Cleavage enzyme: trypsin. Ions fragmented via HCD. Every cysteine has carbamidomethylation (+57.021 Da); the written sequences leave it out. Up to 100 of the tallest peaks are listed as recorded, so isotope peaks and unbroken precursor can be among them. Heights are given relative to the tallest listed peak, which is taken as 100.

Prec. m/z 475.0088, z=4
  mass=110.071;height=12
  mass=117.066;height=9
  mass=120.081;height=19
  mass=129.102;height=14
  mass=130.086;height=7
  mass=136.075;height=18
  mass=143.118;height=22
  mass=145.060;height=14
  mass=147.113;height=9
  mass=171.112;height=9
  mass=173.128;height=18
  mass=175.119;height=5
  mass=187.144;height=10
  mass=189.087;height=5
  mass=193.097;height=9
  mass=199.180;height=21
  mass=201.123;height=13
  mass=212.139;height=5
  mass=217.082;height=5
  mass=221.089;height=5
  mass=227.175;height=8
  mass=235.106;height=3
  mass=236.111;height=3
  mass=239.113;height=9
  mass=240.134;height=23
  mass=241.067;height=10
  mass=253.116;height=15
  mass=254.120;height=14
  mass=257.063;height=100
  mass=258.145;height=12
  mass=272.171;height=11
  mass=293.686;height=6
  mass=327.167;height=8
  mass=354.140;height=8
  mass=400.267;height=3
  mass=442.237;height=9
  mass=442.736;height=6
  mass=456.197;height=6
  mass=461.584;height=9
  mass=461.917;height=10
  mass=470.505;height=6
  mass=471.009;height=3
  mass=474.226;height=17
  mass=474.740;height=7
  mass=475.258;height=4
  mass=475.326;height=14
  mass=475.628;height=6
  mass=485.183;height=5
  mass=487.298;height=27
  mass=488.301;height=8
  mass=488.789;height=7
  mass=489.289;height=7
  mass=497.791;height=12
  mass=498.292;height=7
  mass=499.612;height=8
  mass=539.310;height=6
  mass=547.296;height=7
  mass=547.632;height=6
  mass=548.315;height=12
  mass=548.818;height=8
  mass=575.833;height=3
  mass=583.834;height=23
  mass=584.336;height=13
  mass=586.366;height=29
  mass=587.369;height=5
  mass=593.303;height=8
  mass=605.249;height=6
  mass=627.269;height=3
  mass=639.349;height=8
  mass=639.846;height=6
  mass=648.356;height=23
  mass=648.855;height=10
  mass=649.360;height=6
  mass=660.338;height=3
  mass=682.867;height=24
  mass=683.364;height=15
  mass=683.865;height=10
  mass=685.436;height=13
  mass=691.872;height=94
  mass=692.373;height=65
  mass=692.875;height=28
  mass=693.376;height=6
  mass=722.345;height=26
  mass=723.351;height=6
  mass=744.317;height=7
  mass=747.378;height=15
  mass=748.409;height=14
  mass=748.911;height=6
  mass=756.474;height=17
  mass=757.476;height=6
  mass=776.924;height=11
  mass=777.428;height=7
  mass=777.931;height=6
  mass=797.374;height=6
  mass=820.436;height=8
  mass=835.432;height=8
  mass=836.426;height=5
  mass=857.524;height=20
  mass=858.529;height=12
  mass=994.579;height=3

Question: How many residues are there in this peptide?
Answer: Residues: 19.

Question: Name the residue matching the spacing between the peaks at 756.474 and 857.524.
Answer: Here the gap is 101.050, a match for threonine (T) with its residue mass of 101.048.

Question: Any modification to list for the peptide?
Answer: Yes. Reportable: deamidation on Q8.

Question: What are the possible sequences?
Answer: GSLSGLSQ[Deamidated]ATHTAVVSKPR (confident)

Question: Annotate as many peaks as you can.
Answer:
110.071  H immonium
117.066  a2
143.118  int GL-28
145.060  b2
171.112  int GL
173.128  int SL-28
175.119  y1
189.087  int SQ[Deamidated]-28
201.123  int SL
217.082  int SQ[Deamidated]
239.113  int TH
240.134  b3-18
258.145  b3
272.171  y2
293.686  y5^2+
327.167  b4-18
400.267  y3
461.584  y13^3+
461.917  y13^3+ iso1
470.505  p-18^4+
487.298  y4
488.301  y4 iso1
488.789  y9-18^2+
489.289  y9-18^2+ iso1
497.791  y9^2+
498.292  y9^2+ iso1
539.310  y10-18^2+
547.296  y16^3+
547.632  y16^3+ iso1
548.315  y10^2+
548.818  y10^2+ iso1
583.834  y11^2+
584.336  y11^2+ iso1
586.366  y5
587.369  y5 iso1
639.349  y12-18^2+
639.846  y12-18^2+ iso1
648.356  y12^2+
648.855  y12^2+ iso1
649.360  y12^2+ iso2
682.867  y13-18^2+
683.364  y13-18^2+ iso1
683.865  y13-18^2+ iso2
685.436  y6
691.872  y13^2+
692.373  y13^2+ iso1
692.875  y13^2+ iso2
693.376  y13^2+ iso3
748.409  y14^2+
748.911  y14^2+ iso1
756.474  y7
757.476  y7 iso1
776.924  y15^2+
777.428  y15^2+ iso1
777.931  y15^2+ iso2
820.436  y16^2+
857.524  y8
858.529  y8 iso1
994.579  y9

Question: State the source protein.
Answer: Transmembrane and coiled-coil domains protein 2 (TMCC2, O75069), residues 408 to 426.

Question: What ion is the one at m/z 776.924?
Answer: Identity of m/z 776.924: y15^2+ - the last 15 residues (GLSQATHTAVVSKPR), charge 2+.

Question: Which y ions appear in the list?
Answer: y1, y2, y3, y4, y5, y6, y7, y8, y9, y10, y11, y12, y13, y14, y15 and y16.